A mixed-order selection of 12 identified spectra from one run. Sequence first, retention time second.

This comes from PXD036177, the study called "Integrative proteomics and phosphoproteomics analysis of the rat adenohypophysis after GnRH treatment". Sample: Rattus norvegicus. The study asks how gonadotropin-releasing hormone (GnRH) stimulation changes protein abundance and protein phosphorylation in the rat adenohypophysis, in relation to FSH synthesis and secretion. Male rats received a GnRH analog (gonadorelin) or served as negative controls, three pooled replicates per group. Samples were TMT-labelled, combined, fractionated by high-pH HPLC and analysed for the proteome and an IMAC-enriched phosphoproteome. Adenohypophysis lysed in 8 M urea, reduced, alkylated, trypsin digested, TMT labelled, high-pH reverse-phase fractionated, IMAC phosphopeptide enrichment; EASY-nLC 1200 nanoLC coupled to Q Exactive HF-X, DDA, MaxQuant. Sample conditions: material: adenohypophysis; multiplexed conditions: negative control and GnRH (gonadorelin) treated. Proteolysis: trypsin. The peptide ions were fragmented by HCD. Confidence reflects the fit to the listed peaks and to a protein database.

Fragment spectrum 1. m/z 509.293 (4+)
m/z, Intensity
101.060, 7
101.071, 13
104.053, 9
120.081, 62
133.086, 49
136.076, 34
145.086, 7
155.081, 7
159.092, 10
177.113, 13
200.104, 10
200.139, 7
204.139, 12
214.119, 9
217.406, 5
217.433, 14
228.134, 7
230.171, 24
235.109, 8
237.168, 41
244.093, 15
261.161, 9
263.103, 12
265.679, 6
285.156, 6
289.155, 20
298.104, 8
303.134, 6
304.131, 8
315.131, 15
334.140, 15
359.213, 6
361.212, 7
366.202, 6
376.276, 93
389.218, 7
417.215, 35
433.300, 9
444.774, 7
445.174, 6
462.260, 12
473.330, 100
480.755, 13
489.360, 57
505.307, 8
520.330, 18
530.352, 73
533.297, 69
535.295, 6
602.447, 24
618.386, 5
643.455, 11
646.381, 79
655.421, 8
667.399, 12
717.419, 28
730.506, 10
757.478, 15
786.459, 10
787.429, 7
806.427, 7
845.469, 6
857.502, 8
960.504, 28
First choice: [+229.1629]-MTALAQDFAVNLGPK[+229.1629]
Estimated confidence: 0.99
Peak labels: {"y2": 473.330, "y1": 376.276, "b4": 646.381, "y3": 530.352, "b3": 533.297, "F immonium": 120.081, "y2++": 237.168, "b7": 960.504, "b5": 717.419, "whole tag": 230.171, "internal AQD": 315.131, "y5": 757.478, "internal QD": 244.093, "internal DFA": 334.140, "Q immonium": 101.071, "b2": 462.260, "internal DF": 263.103, "internal AQ": 200.104, "internal VN": 214.119, "M immonium": 104.053, "internal DF-CO": 235.109, "a3": 505.307, "internal NL-CO": 200.139, "internal GP": 155.081, "internal NL": 228.134, "b1": 361.212, "internal AVN": 285.156, "y3++": 265.679, "a4": 618.386}
Retention time: 49.7 min

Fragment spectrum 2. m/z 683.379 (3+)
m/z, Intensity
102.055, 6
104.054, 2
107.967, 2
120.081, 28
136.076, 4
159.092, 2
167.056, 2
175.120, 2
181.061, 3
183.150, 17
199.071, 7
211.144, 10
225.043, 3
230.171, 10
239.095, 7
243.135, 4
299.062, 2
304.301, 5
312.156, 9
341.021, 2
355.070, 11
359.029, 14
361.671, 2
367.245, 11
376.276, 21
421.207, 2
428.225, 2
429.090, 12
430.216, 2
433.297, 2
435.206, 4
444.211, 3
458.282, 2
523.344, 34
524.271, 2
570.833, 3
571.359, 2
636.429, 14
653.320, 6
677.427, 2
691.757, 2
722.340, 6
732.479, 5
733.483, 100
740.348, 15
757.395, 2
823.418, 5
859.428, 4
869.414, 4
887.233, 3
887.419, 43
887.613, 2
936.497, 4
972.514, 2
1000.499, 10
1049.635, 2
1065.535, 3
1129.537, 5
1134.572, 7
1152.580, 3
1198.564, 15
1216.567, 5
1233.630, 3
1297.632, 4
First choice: [+229.1629]-M[+15.9949]FESFIESVPLFK[+229.1629]
Estimated confidence: 0.99
Peak labels: {"y4": 733.483, "b5": 887.419, "y2": 523.344, "F immonium": 120.081, "y1": 376.276, "internal PL-CO": 183.150, "b4": 740.348, "b8-H2O": 1198.564, "y3": 636.429, "y4++": 367.245, "whole tag": 230.171, "internal PL": 211.144, "b6": 1000.499, "b3": 653.320, "b4-H2O": 722.340, "E immonium": 102.055, "b5-CH4SO": 823.418, "b7": 1129.537, "b8": 1216.567, "b6-CH4SO": 936.497, "b5-H2O": 869.414, "internal IE": 243.135, "a5": 859.428, "b9-H2O": 1297.632, "b8-CH4SO": 1152.580, "M immonium": 104.054, "b2": 524.271}
Retention time: 55.0 min

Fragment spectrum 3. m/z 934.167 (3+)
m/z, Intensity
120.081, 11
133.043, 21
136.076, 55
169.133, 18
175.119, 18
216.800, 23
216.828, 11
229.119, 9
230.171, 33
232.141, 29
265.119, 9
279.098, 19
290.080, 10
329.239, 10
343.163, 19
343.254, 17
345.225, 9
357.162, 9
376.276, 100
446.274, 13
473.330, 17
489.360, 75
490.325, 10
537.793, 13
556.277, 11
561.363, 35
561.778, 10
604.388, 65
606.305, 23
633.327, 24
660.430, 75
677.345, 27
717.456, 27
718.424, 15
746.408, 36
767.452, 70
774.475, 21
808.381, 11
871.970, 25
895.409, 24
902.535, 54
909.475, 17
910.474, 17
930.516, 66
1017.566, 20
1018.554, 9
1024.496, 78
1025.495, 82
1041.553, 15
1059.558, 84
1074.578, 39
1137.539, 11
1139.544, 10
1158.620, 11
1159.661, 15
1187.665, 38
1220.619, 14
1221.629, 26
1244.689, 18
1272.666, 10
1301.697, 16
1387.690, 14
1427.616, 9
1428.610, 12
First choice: [+229.1629]-IFAVGGQNGLGGLDNVEYYDIK[+229.1629]
Estimated confidence: 0.99
Peak labels: {"y1": 376.276, "y6": 1059.558, "b4": 660.430, "y2": 489.360, "y4": 767.452, "y5": 930.516, "y3": 604.388, "Y immonium": 136.076, "b7": 902.535, "b3": 561.363, "whole tag": 230.171, "b5": 717.456, "b6": 774.475, "internal LDN": 343.163, "internal YD": 279.098, "b1": 343.254, "y6-H2O": 1041.553, "y21-H2O++": 1220.619, "y9": 1387.690, "F immonium": 120.081, "y7": 1158.620, "y8": 1272.666, "b2": 490.325, "internal LD": 229.119}
Retention time: 52.0 min

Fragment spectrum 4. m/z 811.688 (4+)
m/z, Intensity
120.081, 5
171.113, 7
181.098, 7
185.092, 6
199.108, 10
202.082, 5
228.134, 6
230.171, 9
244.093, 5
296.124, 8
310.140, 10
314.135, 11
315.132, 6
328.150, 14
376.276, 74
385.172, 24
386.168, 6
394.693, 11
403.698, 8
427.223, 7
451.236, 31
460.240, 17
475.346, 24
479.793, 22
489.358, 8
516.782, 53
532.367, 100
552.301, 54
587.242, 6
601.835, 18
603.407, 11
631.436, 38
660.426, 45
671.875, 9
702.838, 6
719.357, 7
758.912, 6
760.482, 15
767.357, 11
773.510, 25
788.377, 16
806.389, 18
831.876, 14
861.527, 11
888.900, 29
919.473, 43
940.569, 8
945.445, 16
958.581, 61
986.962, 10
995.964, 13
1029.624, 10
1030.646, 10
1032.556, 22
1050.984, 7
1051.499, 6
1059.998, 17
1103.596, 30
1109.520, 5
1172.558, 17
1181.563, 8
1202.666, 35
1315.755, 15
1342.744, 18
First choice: [+229.1629]-GDGPYSLIAVINSAQDAPSEAPTEVGVK[+229.1629]
Estimated confidence: 0.99
Peak labels: {"y3": 532.367, "y1": 376.276, "y7": 958.581, "b7": 919.473, "y4": 631.436, "b10": 1202.666, "b9": 1103.596, "internal APSE": 385.172, "y2": 475.346, "b8": 1032.556, "y7++": 479.793, "y11": 1342.744, "b6": 806.389, "b6-H2O": 788.377, "y5": 760.482, "b11": 1315.755, "internal PTE": 328.150, "y6": 861.527, "internal PSE": 314.135, "internal PTE-H2O": 310.140, "internal PT": 199.108, "y8": 1029.624, "y11++": 671.875, "whole tag": 230.171, "y7-H2O": 940.569, "internal PSE-H2O": 296.124, "internal PTEV": 427.223, "internal AV": 171.113, "internal PT-H2O": 181.098, "b5": 719.357, "internal AQD": 315.132, "internal PS": 185.092, "internal AQDA": 386.168, "internal IN": 228.134, "internal QD": 244.093, "internal NS": 202.082}
Further peaks fit a co-eluting peptide: [+229.1629]-ITNDAREDEMEENLTQVGSILGNLK[+229.1629]/4 at m/z 812.68, with y2 489.358, y3 603.407, y4 660.426, y5 773.510, y8 1030.646
Retention time: 50.9 min

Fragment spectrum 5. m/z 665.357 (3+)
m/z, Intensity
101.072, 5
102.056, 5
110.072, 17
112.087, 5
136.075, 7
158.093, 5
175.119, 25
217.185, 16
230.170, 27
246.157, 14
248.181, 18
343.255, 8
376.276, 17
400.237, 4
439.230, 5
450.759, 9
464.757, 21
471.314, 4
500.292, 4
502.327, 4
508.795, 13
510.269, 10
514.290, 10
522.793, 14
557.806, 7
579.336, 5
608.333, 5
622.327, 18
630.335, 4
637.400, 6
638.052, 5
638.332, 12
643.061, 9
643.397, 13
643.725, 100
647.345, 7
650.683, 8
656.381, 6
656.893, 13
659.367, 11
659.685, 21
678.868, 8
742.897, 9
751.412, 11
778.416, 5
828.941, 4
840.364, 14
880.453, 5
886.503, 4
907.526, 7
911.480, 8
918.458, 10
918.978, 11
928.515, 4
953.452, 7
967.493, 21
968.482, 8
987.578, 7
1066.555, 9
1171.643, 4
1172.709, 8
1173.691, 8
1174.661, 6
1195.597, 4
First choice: [+229.1629]-RPSTQEVSELQATYR
Estimated confidence: 0.99
Peak labels: {"whole tag": 230.170, "y1": 175.119, "b6++": 464.757, "parent-NH3+++": 659.685, "y8": 967.493, "b9++": 622.327, "y5": 638.332, "y6": 751.412, "b7++": 514.290, "y4": 510.269, "b11++": 742.897, "y9": 1066.555, "b6-NH3": 911.480, "b10++": 678.868, "Y immonium": 136.075, "b8++": 557.806, "y1-NH3": 158.093, "Q immonium": 101.072, "R-NH3 immonium": 112.087, "b12++": 778.416, "y7": 880.453, "y3": 439.230, "E immonium": 102.056, "b5++": 400.237, "b6": 928.515, "b13++": 828.941, "y10": 1195.597}
Retention time: 27.0 min

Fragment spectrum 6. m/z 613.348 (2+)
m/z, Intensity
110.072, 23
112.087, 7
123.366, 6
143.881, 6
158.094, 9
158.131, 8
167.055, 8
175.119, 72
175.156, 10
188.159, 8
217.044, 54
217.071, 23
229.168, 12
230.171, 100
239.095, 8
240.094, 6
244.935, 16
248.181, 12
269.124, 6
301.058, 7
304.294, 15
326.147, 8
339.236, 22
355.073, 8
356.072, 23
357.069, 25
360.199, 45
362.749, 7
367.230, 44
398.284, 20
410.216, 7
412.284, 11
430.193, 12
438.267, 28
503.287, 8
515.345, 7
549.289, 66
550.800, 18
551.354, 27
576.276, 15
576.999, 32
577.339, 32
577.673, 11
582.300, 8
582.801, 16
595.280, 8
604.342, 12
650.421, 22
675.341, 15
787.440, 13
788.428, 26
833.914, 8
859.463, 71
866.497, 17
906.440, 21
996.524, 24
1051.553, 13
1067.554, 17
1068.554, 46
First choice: [+229.1629]-HALVSEGQR
Estimated confidence: 0.99
Peak labels: {"whole tag": 230.171, "y1": 175.119, "y8": 859.463, "y3": 360.199, "b1": 367.230, "b2": 438.267, "b3": 551.354, "y7": 788.428, "H immonium": 110.072, "b4": 650.421, "a1": 339.236, "b6": 866.497, "y6": 675.341, "y5": 576.276, "parent-H2O++": 604.342, "y1-NH3": 158.094, "R-NH3 immonium": 112.087}
Retention time: 11.0 min

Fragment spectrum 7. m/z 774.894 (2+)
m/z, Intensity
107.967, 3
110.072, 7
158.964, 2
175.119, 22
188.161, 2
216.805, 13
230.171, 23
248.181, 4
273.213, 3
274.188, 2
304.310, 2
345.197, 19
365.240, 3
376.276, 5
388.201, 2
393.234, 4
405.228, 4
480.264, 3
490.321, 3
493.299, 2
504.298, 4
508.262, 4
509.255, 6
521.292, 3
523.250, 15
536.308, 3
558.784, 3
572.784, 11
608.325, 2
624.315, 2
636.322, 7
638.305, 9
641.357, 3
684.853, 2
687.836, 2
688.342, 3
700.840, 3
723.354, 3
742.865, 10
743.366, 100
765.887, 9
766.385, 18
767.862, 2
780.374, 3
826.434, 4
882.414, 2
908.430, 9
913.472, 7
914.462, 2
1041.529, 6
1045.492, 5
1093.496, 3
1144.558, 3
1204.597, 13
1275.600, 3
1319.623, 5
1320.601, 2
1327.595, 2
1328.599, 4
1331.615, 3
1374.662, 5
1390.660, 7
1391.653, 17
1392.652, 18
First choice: [+229.1629]-DYQSGQHVMVR
Estimated confidence: 0.99
Peak labels: {"whole tag": 230.171, "y1": 175.119, "b1": 345.197, "parent-NH3++": 766.385, "b7++": 523.250, "y10": 1204.597, "b8++": 572.784, "b9++": 638.305, "b6": 908.430, "parent-H2O++": 765.887, "y8": 913.472, "H immonium": 110.072, "b3": 636.322, "y9": 1041.529, "b10": 1374.662, "b7": 1045.492, "b2": 508.262, "y3": 405.228, "y7": 826.434, "y4": 504.298, "a2": 480.264, "y5": 641.357, "b9": 1275.600, "b10++ isotope": 688.342, "b5": 780.374, "b8": 1144.558, "b4": 723.354, "b10++": 687.836, "a3": 608.325, "y2": 274.188, "y3-NH3": 388.201}
Retention time: 16.1 min

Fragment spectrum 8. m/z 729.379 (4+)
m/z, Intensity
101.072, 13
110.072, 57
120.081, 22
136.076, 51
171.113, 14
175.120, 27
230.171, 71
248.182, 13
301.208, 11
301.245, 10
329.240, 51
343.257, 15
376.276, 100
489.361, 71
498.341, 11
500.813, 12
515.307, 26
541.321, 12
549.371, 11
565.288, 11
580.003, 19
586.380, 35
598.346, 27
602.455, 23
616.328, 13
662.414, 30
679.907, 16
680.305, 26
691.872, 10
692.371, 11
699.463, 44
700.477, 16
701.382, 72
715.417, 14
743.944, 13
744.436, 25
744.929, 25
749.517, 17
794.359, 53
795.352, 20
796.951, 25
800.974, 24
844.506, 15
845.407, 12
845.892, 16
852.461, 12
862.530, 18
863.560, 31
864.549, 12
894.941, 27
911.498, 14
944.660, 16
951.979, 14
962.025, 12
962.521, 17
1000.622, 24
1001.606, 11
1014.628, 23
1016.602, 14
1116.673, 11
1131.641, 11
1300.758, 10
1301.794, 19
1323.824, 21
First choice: [+229.1629]-STM[+15.9949]DNPTTTQYANLMHNFILK[+229.1629]
Estimated confidence: 0.99
Peak labels: {"y1": 376.276, "whole tag": 230.171, "y2": 489.361, "H immonium": 110.072, "b5": 794.359, "Y immonium": 136.076, "y5": 863.560, "y11++": 796.951, "y6": 1000.622, "y3": 602.455, "F immonium": 120.081, "y14++ isotope": 962.521, "y4": 749.517, "y9++": 679.907, "y10++": 715.417, "y13++": 911.498, "Q immonium": 101.072, "y12-NH3++": 852.461, "y14++": 962.025, "y6++": 500.813, "b3": 565.288}
Further peaks fit a co-eluting peptide: [+229.1629]-ATALIYPEELK[+229.1629]PILR/3 at m/z 729.12, with y1 175.120, y4 498.341, b4 586.380, b5 699.463, b6 862.530, y9 1323.824
Retention time: 48.1 min

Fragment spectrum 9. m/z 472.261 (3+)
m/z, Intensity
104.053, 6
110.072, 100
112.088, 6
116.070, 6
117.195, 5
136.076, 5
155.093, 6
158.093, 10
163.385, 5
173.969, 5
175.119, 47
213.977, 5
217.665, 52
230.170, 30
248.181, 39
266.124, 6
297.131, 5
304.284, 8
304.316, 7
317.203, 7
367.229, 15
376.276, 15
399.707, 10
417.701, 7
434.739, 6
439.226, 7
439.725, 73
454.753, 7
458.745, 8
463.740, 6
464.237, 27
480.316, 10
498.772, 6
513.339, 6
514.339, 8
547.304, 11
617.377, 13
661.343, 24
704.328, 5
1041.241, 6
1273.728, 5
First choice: [+229.1629]-HLHHNAGIMR
Estimated confidence: 0.99
Peak labels: {"H immonium": 110.072, "y1": 175.119, "whole tag": 230.170, "y6": 661.343, "b1": 367.229, "b3": 617.377, "y5": 547.304, "y1-NH3": 158.093, "b2": 480.316, "y7++": 399.707, "R-NH3 immonium": 112.088, "M immonium": 104.053, "b7++": 498.772, "b5++": 434.739}
Retention time: 7.9 min

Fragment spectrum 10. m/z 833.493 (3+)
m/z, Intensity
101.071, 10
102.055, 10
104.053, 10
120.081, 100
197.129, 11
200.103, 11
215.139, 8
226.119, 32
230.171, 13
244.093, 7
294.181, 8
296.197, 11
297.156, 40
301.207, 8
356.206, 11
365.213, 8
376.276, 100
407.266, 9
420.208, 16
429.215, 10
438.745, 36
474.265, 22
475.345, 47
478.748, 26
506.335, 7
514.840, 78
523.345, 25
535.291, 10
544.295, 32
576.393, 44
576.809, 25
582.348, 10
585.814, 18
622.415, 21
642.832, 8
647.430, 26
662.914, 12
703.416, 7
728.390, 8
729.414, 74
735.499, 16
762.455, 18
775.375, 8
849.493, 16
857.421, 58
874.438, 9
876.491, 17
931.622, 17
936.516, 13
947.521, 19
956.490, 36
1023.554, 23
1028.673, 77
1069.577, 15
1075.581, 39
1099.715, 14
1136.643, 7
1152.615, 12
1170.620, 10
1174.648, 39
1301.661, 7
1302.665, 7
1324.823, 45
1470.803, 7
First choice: [+229.1629]-APPSFFAQVPQAPPVLVFK[+229.1629]
Estimated confidence: 0.99
Peak labels: {"y1": 376.276, "F immonium": 120.081, "y7++": 514.840, "y7": 1028.673, "b5": 729.414, "y10": 1324.823, "internal PQA": 297.156, "b9": 1174.648, "b8": 1075.581, "internal PQ": 226.119, "y2": 523.345, "y3": 622.415, "b7": 947.521, "y6": 931.622, "b6": 876.491, "y4": 735.499, "y8": 1099.715, "whole tag": 230.171, "y10++": 662.914, "internal AQ": 200.103, "internal VP": 197.129, "internal PPSF": 429.215, "Q immonium": 101.071, "b4": 582.348, "internal PPVL": 407.266, "b1": 301.207, "internal PPV": 294.181, "b12": 1470.803, "internal PPVLV": 506.335}
Retention time: 54.5 min

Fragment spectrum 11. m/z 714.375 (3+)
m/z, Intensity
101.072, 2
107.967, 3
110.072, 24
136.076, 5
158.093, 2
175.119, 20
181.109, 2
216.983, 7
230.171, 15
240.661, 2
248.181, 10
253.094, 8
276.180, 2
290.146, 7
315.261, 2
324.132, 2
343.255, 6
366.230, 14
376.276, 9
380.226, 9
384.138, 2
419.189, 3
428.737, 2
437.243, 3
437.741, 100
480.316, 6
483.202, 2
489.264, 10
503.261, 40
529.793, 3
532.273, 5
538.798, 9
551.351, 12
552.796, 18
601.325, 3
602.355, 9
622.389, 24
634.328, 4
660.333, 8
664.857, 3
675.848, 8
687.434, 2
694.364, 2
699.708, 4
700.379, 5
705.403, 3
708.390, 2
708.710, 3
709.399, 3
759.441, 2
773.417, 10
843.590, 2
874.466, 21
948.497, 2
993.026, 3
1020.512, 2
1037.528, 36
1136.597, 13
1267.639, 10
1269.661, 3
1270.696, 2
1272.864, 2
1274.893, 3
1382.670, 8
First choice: [+229.1629]-IHAAHDMVYTLQLEDR
Estimated confidence: 0.99
Peak labels: {"b6++": 437.741, "b7++": 503.261, "y8": 1037.528, "b4": 622.389, "H immonium": 110.072, "y1": 175.119, "b8++": 552.796, "whole tag": 230.171, "y9": 1136.597, "b3": 551.351, "b9": 1267.639, "y6": 773.417, "b5++": 380.226, "y5": 660.333, "b10-H2O++": 675.848, "y11": 1382.670, "internal HD": 253.094, "y2": 290.146, "b1": 343.255, "b2": 480.316, "y4": 532.273, "Y immonium": 136.076, "b9++": 634.328, "y3": 419.189, "internal AHD": 324.132, "a1": 315.261, "b6-H2O++": 428.737, "b3++": 276.180, "b2++": 240.661, "y1-NH3": 158.093, "internal HDMV": 483.202, "Q immonium": 101.072, "b5": 759.441}
Retention time: 36.4 min

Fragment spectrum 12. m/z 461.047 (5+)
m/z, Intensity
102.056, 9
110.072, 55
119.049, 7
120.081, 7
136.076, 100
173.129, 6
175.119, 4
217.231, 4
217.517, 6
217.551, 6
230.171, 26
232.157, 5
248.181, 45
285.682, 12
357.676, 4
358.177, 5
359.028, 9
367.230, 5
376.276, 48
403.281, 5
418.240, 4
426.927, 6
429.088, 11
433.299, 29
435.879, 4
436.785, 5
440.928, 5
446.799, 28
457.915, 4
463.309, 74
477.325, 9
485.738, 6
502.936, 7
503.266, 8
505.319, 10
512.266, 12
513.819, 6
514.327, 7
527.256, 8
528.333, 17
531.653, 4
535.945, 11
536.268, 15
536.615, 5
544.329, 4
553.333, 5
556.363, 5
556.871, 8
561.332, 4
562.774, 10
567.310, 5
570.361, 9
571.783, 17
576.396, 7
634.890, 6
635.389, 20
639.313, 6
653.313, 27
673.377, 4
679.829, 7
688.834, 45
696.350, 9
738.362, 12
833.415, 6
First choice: [+229.1629]-HAEEHHTAYAVYSLSK[+229.1629]
Estimated confidence: 0.99
Peak labels: {"Y immonium": 136.076, "y2": 463.309, "H immonium": 110.072, "y1": 376.276, "b10++": 688.834, "b9++": 653.313, "whole tag": 230.171, "b8++": 571.783, "b7++": 536.268, "b11++": 738.362, "b8-H2O++": 562.774, "b4": 696.350, "E immonium": 102.056, "b7-H2O++": 527.256, "b10-H2O++": 679.829, "y3": 576.396, "b5": 833.415, "b6++": 485.738, "b3": 567.310, "b1": 367.230, "y2++": 232.157, "b9+++": 435.879}
Retention time: 23.2 min